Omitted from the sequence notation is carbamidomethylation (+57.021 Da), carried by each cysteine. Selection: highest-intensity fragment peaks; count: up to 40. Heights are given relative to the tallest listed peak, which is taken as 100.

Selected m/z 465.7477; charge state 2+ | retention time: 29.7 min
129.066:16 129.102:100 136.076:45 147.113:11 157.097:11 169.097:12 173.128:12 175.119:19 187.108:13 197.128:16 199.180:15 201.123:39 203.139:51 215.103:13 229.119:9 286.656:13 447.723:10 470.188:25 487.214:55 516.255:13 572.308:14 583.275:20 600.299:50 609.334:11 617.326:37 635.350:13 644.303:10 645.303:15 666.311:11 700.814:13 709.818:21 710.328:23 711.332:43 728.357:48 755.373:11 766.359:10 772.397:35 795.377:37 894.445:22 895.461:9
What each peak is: 203.139: y2 | 487.214: b4 | 600.299: b5 | 728.357: b6 | 470.188: b4-NH3 | 583.275: b5-NH3 | 711.332: b6-NH3 | 572.308: a5
Best match: KEDNLQLA
Est. probability: 0.65
Also possible: another sequence or form (prob. 0.35)

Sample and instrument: Taxon: Dicentrarchus labrax. Conditions of this sample: material: blood serum. The protease here was trypsin. Acquired on Orbitrap Exploris 480.